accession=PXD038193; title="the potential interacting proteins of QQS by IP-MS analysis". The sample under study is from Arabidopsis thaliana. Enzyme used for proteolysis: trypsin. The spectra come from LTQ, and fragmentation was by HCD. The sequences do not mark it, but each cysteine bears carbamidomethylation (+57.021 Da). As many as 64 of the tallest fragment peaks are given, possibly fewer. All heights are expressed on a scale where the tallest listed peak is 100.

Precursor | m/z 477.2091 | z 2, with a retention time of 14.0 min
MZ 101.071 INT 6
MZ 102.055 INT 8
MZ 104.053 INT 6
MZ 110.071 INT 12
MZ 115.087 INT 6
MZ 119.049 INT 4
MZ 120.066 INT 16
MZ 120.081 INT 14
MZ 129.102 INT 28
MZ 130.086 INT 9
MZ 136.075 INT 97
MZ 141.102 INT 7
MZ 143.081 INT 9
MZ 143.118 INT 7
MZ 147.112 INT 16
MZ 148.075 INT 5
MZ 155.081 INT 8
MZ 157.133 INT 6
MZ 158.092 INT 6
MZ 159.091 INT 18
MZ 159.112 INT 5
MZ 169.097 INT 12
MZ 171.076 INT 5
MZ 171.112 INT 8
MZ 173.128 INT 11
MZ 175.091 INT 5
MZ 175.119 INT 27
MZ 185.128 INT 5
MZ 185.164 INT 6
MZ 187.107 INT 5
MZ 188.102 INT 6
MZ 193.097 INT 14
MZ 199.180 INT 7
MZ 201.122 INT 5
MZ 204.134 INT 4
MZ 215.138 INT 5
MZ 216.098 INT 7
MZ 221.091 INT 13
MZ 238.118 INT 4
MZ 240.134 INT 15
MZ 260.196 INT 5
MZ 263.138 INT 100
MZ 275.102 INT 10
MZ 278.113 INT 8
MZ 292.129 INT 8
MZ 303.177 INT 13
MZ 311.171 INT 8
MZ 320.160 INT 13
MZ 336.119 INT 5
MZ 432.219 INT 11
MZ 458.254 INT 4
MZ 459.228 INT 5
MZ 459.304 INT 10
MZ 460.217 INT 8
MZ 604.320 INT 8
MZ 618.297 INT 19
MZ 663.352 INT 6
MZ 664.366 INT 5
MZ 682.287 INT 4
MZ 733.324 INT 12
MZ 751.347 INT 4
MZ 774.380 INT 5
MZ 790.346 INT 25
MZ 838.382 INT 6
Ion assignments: y1+ = 175.119, y2+ = 303.177, y3+ = 432.219, y4+ = 618.297, y5+ = 733.324, y6+ = 790.346, b2+ = 221.091, b3+ = 336.119, y1-NH3+ = 158.092, a2+ = 193.097, imm(Q) = 101.071, imm(E) = 102.055, imm(Y) = 136.075, imm(W) = 159.091
Peptide matches:
1) YGDWEQR [99%]
Modified residues: none
Elemental formula: C42H56N12O14
Calculated monoisotopic mass: 952.4039 Da
Precursor error: -0.3 ppm
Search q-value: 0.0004